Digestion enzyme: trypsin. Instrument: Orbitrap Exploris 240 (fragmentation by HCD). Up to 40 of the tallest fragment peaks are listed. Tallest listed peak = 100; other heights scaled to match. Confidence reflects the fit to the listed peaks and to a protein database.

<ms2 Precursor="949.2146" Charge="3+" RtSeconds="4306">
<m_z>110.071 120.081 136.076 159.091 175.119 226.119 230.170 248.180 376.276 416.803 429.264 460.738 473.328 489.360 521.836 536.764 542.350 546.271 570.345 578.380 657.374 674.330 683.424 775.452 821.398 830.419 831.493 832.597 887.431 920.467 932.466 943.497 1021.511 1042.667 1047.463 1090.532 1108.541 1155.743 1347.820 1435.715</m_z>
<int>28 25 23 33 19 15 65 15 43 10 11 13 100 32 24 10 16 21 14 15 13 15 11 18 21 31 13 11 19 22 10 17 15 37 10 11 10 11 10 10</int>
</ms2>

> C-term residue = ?
Lysine, symbol K.

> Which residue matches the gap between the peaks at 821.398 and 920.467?
Between the peaks lies a gap of 99.069, matching valine (V), for which the residue mass is 99.068.

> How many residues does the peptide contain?
Length: 20 residues.

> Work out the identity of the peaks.
376.276 y1 +K(tmt), 473.328 y2 +P, 1042.667 y5 +PK(tmt)D, 521.836 y5(2+), 1155.743 y6 +L, 578.380 y6(2+), 546.271 b3 +(tmt)-NSD, 674.330 b4 +Q, 821.398 b5 +F, 920.467 b6 +V, 1021.511 b7 +T, 1108.541 b8 +S, 1435.715 b11 +VLD, 570.345 y3-18, 1090.532 b8-18, 683.424 internal LPK(tmt)D, 120.081 F immonium, 230.170 intact tag

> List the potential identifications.
(tmt)-NSDQFVTSVLDGVVLPK(tmt)DPK(tmt) [0.99]

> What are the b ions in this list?
b3, b4, b5, b6, b7, b8 and b11.